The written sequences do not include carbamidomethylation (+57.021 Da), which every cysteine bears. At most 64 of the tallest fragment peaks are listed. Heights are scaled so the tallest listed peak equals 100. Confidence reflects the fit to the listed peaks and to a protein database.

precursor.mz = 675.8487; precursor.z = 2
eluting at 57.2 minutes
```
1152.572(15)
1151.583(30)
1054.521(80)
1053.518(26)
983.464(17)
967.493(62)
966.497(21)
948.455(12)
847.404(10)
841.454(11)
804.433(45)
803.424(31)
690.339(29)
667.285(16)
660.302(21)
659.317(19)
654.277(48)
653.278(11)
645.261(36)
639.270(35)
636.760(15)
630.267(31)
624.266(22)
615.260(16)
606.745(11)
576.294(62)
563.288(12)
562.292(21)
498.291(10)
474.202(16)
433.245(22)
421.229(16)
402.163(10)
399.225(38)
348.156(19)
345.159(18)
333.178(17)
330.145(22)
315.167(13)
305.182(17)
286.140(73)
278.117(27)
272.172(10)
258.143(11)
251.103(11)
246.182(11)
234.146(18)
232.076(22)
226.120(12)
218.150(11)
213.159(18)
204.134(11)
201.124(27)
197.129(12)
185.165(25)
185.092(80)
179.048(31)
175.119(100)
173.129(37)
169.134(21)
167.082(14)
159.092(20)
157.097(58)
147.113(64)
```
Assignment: LSPSYLQEQASK (confidence 99%)
Modified residues: none | Molecular formula: C59H95N15O21 | Calculated monoisotopic mass: 1349.6827 Da | Precursor error: +0.1 ppm | Share of listed intensity explained: 18% | Source protein: BRO1 domain-containing protein (A0A8R1WH06) | Position in protein: 289-300 | Protein's organism: Bombyx mori | Order not fixed by the main ion series: L1-S2
Annotated peaks:
* 147.113 = y1
* 173.129 = a2
* 201.124 = b2
* 234.146 = y2
* 305.182 = y3
* 433.245 = y4
* 562.292 = y5
* 690.339 = y6
* 803.424 = y7
* 966.497 = y8
* 1053.518 = y9

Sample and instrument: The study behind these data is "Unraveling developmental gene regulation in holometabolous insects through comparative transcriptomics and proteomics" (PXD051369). The analysed material came from Bombyx mori. Experimental condition: material: whole animal; time: egg, freshly laid (white); stage: egg. The protease here was trypsin. Recorded with HCD fragmentation (instrument: Orbitrap Exploris 480).